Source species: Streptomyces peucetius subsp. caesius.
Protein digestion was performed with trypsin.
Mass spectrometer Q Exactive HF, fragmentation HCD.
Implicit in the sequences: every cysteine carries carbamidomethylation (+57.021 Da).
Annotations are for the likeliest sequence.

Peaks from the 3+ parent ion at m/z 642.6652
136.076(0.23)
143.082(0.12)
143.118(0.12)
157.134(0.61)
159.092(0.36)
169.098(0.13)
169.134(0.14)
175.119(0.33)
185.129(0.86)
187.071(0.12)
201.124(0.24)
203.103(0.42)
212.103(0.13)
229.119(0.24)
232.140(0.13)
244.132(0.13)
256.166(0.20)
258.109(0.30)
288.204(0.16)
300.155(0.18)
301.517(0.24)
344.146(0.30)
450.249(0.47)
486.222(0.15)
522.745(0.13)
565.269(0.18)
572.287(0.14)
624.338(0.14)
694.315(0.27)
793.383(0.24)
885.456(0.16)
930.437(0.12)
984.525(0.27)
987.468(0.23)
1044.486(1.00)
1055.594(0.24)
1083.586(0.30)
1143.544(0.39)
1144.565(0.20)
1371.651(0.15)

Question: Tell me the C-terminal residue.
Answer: R, that is, arginine.

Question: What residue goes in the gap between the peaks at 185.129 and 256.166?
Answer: For a gap of 71.037, the match is alanine (A), with residue mass 71.037.

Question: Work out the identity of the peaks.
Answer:
| m/z | ion |
|---|---|
| 175.12 | y1 +R |
| 232.14 | y2 +G |
| 450.25 | y4 +AF |
| 565.27 | y5 +D |
| 694.32 | y6 +E |
| 793.38 | y7 +V |
| 930.44 | y8 +H |
| 987.47 | y9 +G |
| 1044.49 | y10 +G |
| 522.75 | y10^2 |
| 1143.54 | y11 +V |
| 572.29 | y11^2 |
| 1371.65 | y13 +DL |
| 185.13 | b2 +IA |
| 256.17 | b3 +A |
| 157.13 | a2 |
| 143.08 | int AA |
| 187.07 | int AD |
| 201.12 | int DL-CO |
| 229.12 | int DL |
| 258.11 | int AAD |
| 300.16 | int ADL |
| 344.15 | int DLD |

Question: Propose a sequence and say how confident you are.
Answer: IAAADLDLVGGHVEDAFGR (99%)

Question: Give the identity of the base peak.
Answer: What appears at m/z 1044.486 is y10, namely the last 10 residues (GGHVEDAFGR), charge 1+.

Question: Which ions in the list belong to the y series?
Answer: y1, y2, y4, y5, y6, y7, y8, y9, y10, y11 and y13.

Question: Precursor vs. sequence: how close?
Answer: The m/z should be 642.6620 in theory, so the error is +4.9 ppm.